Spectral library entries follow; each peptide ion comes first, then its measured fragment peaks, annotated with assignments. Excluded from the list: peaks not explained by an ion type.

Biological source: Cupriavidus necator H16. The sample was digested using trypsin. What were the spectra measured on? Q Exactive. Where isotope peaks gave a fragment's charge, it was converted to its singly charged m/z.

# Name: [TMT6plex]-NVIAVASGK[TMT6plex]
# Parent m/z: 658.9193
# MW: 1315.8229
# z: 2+
230.172 = 72 "cleaved tag"
316.220 = 5 "a(1)"
344.215 = 30 "b(1)"
376.278 = 25 "y(1)"
415.289 = 13 "a(2)"
433.300 = 9 "y(2)"
443.284 = 26 "b(2)"
520.331 = 11 "y(3)"
528.372 = 3 "a(3)"
556.368 = 19 "b(3)"
591.369 = 18 "y(4)"
627.405 = 21 "b(4)"
690.437 = 11 "y(5)"
726.474 = 10 "b(5)"
761.474 = 21 "y(6)"
797.510 = 6 "b(6)"
874.559 = 13 "y(7)"
884.545 = 3 "b(7)"
973.629 = 4 "y(8)"
1316.836 = 100 "p"
//
Posterior probability: 99%

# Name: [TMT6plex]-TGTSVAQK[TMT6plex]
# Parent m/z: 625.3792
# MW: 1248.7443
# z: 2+
230.172 = 22 "cleaved tag"
303.225 = 3 "a(1)"
331.219 = 3 "b(1)"
376.277 = 7 "y(1)"
388.241 = 2 "b(2)"
461.294 = 1 "a(3)"
489.289 = 3 "b(3)"
504.336 = 4 "y(2)"
575.373 = 7 "y(3)"
576.321 = 5 "b(4)"
647.394 = 3 "a(5)"
674.442 = 2 "y(4)"
675.390 = 5 "b(5)"
746.427 = 5 "b(6)"
761.474 = 3 "y(5)"
862.521 = 1 "y(6)"
874.484 = 4 "b(7)"
919.542 = 4 "y(7)"
1249.756 = 100 "p"
//
Posterior probability: 99%

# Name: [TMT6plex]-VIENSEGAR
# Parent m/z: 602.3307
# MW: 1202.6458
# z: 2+
102.056 = 8 "imm(E)"
112.088 = 18 "imm(R-17)"
158.093 = 27 "y(1)-17"
175.120 = 99 "y(1)"
229.130 = 9 "y(2)-17"
230.171 = 100 "cleaved tag"
286.152 = 14 "y(3)-17"
301.245 = 24 "a(1)"
303.179 = 31 "y(3)"
329.240 = 33 "b(1)"
442.324 = 12 "b(2)"
633.295 = 14 "y(6)"
685.408 = 12 "b(4)"
762.339 = 11 "y(7)"
772.441 = 10 "b(5)"
875.423 = 33 "y(8)"
901.485 = 14 "b(6)"
958.507 = 13 "b(7)"
//
Posterior probability: 99%

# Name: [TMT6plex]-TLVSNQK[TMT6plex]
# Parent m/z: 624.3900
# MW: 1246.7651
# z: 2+
230.172 = 34 "cleaved tag"
303.225 = 5 "a(1)"
331.220 = 13 "b(1)"
376.278 = 8 "y(1)"
416.309 = 3 "a(2)"
426.293 = 1 "b(2)-18"
444.304 = 15 "b(2)"
504.337 = 4 "y(2)"
515.378 = 2 "a(3)"
543.373 = 10 "b(3)"
615.384 = 5 "p-18^2+"
618.379 = 4 "y(3)"
630.405 = 3 "b(4)"
705.412 = 14 "y(4)"
744.448 = 3 "b(5)"
804.480 = 7 "y(5)"
872.503 = 4 "b(6)"
917.564 = 6 "y(6)"
1247.777 = 100 "p"
//
Posterior probability: 99%